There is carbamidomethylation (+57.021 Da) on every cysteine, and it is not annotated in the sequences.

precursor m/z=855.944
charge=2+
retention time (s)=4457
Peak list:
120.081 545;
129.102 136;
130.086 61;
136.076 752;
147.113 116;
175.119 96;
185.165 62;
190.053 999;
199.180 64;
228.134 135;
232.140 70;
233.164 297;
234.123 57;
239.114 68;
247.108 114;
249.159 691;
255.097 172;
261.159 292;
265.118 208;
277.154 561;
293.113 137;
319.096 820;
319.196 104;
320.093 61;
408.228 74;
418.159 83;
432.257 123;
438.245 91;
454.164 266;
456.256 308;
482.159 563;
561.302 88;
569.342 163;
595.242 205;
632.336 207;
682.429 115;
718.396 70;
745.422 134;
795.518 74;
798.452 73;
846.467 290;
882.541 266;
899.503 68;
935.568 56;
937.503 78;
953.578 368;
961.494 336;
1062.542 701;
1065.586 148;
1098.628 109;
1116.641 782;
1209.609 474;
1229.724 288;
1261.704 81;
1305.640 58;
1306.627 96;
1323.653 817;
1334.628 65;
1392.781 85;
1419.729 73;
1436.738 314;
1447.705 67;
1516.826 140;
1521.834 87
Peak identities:
147.113	y1 +K
319.196	y3 +TA
456.256	y4 +H
569.342	y5 +L
682.429	y6 +L
882.541	y8 +SL
953.578	y9 +A
1116.641	y10 +Y
1229.724	y11 +I
1392.781	y12 +Y
1521.834	y13 +E
190.053	b1 +[+42.0106]-M[+15.9949]
319.096	b2 +E
482.159	b3 +Y
595.242	b4 +I
129.102	y1-H2O
130.086	y1-NH3
438.245	y4-H2O
935.568	y9-H2O
1098.628	y10-H2O
255.097	b2-CH4SO
418.159	b3-CH4SO
454.164	a3
239.114	int. HT
249.159	int. YI-CO
265.118	int. EY-CO
277.154	int. YI
293.113	int. EY
136.076	Y immonium
Putative peptide: [+42.0106]-M[+15.9949]EYIYASLLLHTAK (firm, 99%)
Molecular formula: C79H123N17O23S
Theoretical neutral mass: 1709.8698 Da
Intensity explained: 57%
Backbone bonds with an ion: 11 of 13
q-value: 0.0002

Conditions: Conditions of this sample: organism: Metallosphaera javensis and Candidatus Micrarchaeota ARM-1; material: whole cells; treatment: co-culture with symbiont ARM-1. For digestion, trypsin was used. Spectra were acquired by HCD fragmentation; the instrument was Orbitrap Exploris 480.